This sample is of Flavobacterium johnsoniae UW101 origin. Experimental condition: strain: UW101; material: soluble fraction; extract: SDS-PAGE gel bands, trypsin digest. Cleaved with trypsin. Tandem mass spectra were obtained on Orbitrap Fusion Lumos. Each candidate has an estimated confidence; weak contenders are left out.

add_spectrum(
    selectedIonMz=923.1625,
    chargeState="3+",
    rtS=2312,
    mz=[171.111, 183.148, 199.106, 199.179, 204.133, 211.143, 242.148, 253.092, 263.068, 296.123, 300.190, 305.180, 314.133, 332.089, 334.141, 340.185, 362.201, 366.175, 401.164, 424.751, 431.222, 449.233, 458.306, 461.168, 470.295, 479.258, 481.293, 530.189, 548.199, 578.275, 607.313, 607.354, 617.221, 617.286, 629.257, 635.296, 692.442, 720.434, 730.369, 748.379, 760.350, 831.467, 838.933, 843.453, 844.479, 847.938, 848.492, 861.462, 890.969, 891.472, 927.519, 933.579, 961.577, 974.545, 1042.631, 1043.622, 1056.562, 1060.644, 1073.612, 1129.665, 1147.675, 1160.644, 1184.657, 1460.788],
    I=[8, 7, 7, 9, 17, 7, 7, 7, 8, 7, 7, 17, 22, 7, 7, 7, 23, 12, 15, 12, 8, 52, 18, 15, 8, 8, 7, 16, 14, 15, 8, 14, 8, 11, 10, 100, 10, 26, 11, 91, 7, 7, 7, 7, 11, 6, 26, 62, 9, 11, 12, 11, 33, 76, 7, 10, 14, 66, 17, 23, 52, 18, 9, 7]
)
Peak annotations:
  171.111 IG internal
  199.106 PT internal
  204.133 y2
  242.148 IQ internal
  253.092 DH internal
  263.068 DM[+15.9949] internal
  296.123 PTD-H2O internal
  300.190 LVS internal
  305.180 y3
  314.133 PTD internal
  334.141 M[+15.9949]SV internal
  362.201 y4
  366.175 LDH internal
  401.164 SPTD internal
  424.751 b7++
  431.222 y5-H2O
  449.233 y5
  461.168 PTDM[+15.9949] internal
  470.295 b4
  479.258 y10-NH3++
  481.293 b8++
  548.199 PTDM[+15.9949]S internal
  578.275 y6
  607.354 b5
  617.286 y7-H2O
  635.296 y7
  692.442 a6
  720.434 b6
  730.369 y8-H2O
  748.379 y8
  831.467 b7-NH3
  838.933 b15-H2O++
  843.453 y9-H2O
  847.938 b15++
  848.492 b7
  861.462 y9
  933.579 a8
  961.577 b8
  974.545 y10
  1042.631 b9-H2O
  1043.622 b9-NH3
  1060.644 b9
  1073.612 y11
  1129.665 b10-H2O
  1147.675 b10
  1160.644 y12
Proposed sequence: KLLDHIQLVSPTDM[+15.9949]SVLIIGESGTGK
ID confidence: 99%
Explained intensity: 85%
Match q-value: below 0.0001
Measured neutral mass: 2766.466 Da
Order not shown by the fragments: K1-D4, P11-M14, G25-K26